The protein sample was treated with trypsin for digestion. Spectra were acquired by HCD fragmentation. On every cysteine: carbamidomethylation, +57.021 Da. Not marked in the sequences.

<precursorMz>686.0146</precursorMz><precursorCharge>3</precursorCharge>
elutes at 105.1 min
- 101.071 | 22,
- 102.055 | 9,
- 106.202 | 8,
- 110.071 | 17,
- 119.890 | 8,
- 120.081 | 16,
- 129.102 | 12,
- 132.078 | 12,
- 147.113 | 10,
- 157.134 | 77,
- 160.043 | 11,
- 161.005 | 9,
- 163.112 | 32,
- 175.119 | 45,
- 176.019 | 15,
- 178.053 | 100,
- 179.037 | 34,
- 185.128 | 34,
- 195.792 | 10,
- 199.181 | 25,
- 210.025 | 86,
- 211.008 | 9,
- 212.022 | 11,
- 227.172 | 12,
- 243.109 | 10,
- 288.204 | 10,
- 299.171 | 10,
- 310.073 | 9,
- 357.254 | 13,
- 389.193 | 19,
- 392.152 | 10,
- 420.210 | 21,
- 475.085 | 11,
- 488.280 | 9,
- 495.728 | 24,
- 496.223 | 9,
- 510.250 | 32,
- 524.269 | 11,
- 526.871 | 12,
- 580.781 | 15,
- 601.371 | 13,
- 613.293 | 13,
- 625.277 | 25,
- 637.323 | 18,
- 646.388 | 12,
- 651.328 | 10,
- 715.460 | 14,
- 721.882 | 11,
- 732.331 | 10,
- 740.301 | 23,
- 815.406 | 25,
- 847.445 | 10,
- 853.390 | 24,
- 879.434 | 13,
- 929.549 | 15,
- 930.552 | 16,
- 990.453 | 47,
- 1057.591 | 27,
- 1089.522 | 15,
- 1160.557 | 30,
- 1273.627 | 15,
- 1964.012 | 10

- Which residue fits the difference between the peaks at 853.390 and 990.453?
  The separation is 137.063, consistent with histidine (H) at residue mass 137.059.

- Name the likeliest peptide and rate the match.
  ALNQEQVIAVHIDN[+0.9840]GFMR 99%

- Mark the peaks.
  imm(Q) 101.071
imm(E) 102.055
imm(H) 110.071
imm(F) 120.081
a2 157.134
y1 175.119
b2 185.128
internal NQ 243.109
b3 299.171
y8²⁺ 495.728
y4 510.250
y10²⁺ 580.781
y5 625.277
y11²⁺ 637.323
y6 740.301
y14²⁺ 815.406
y7 853.390
y15²⁺ 879.434
y8 990.453
y9 1089.522
y10 1160.557
y11 1273.627

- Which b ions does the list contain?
  b2 and b3.